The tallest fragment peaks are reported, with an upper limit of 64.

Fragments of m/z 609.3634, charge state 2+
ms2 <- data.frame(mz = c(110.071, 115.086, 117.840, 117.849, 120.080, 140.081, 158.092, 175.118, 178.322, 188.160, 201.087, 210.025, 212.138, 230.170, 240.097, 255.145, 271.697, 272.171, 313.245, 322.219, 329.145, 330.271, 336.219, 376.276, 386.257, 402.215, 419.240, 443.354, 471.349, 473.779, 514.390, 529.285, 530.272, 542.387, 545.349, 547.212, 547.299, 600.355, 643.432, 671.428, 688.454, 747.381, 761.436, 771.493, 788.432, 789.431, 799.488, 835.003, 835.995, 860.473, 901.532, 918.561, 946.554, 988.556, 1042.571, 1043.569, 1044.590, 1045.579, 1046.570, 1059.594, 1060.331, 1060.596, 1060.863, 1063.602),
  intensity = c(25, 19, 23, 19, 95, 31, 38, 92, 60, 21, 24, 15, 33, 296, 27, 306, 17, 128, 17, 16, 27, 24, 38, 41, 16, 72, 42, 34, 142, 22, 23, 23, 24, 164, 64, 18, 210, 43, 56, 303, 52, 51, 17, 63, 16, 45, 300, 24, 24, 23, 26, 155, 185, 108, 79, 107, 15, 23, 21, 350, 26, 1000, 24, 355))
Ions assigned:
* 120.080 = immonium F
* 158.092 = y1-NH3
* 175.118 = y1
* 201.087 = internal-AE
* 230.170 = whole tag
* 255.145 = y2-NH3
* 272.171 = y2
* 329.145 = internal-AEQ
* 330.271 = a1
* 336.219 = b4(2+)
* 402.215 = y3-NH3
* 419.240 = y3
* 443.354 = a2
* 471.349 = b2
* 473.779 = b6(2+)
* 514.390 = a3
* 529.285 = y4-H2O
* 530.272 = y4-NH3
* 542.387 = b3
* 547.299 = y4
* 600.355 = precursor-H2O(2+)
* 643.432 = a4
* 671.428 = b4
* 747.381 = y6
* 771.493 = a5
* 799.488 = b5
* 918.561 = a6
* 946.554 = b6
Top candidate: K[TMT6plex]LAEQFPR (90%)
Calculated mass: 1216.7131 Da | Mass error: -0.7 ppm | Backbone bonds with an ion: 6 of 7 | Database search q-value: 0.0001 | Neutral mass: 1216.712 Da | Order not shown by the fragments: K1-L2

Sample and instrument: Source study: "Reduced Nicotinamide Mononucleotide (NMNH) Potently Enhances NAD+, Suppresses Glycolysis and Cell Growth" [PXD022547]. Biological source: Homo sapiens. Conditions of this sample: material: cultured cells. The protease used was trypsin. Fragmentation was carried out by HCD, with Orbitrap Fusion Lumos as the instrument.